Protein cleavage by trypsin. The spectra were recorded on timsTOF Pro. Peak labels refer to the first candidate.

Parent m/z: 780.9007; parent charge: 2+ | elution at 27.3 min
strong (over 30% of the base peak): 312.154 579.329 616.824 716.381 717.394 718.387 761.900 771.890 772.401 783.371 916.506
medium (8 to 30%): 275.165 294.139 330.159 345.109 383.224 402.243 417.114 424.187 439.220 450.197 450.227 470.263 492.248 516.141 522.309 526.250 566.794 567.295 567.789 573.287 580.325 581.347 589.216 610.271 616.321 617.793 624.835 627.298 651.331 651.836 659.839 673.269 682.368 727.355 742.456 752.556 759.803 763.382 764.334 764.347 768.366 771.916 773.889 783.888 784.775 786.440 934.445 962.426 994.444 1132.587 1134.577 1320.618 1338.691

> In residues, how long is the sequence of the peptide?
Residue count: 14.

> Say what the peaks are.
y4 522.309, y5 +G 579.329, y6 +H 716.381, y8 +SI 916.506, y10 +SE 1132.587, y10++ 566.794, y11++ +V 616.321, y12++ +S 659.839, b3 +ELS 330.159, y12-NH3++ 651.331, b3-H2O 312.154, b6-H2O 627.298, precursor-H2O++ 771.916, precursor-NH3++ 772.401, y10++ isotope 567.295, y11++ isotope 616.824

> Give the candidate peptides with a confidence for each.
ELSVSESIHGPLHR
How sure: confident

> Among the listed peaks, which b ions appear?
b3.

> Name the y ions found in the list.
y4, y5, y6, y8, y10, y11 and y12.